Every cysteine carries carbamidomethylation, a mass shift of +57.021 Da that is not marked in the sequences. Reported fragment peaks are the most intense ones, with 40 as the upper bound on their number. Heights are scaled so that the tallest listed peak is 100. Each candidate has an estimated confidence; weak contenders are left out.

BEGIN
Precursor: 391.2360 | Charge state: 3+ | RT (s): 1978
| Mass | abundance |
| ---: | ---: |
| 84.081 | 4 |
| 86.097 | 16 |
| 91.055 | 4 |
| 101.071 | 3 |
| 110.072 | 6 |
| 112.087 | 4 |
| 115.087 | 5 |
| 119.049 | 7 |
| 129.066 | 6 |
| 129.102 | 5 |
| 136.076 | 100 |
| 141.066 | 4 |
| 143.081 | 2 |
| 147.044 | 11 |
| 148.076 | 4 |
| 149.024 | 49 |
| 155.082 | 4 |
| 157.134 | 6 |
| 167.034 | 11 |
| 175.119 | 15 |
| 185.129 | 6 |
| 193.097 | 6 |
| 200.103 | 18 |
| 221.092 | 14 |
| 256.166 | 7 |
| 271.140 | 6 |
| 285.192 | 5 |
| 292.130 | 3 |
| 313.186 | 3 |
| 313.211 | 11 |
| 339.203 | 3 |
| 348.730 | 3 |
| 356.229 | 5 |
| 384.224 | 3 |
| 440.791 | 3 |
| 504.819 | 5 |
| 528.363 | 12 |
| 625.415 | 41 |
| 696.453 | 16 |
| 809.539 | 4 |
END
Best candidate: YGAALAPPKKR, near certain, 99%
Intensity explained: 71%
Backbone bonds with an ion: 8 of 10
Source protein: Uncharacterized protein (LtaPh_2101100, A0A640KF63)
Organism: Leishmania tarentolae
Residues whose order the peaks leave open: P8-K10
Ion assignments: 84.081 (imm. K-NH3) | 86.097 (imm. L/I) | 101.071 (int GA-CO) | 112.087 (imm. R-NH3) | 115.087 (int AA-CO) | 129.066 (int GA) | 136.076 (imm. Y) | 143.081 (int AA) | 157.134 (int AL-CO) | 175.119 (y(1)) | 185.129 (int AL) | 193.097 (a(2)) | 200.103 (int GAA) | 221.092 (b(2)) | 256.166 (int AAL) | 292.130 (b(3)) | 313.186 (int GAAL) | 313.211 (y(5)++) | 348.730 (y(6)++) | 440.791 (y(8)++) | 504.819 (y(10)++) | 528.363 (y(4)) | 625.415 (y(5)) | 696.453 (y(6)) | 809.539 (y(7))

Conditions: Species in the dataset: Leishmania tarentolae and Trypanosoma cruzi cruzi. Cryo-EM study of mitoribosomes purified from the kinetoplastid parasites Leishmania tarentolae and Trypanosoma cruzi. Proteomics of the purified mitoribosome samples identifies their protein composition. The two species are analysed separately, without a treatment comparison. Proteolysis was carried out with trypsin. The mass spectrometer used was Q Exactive, with HCD as the fragmentation method.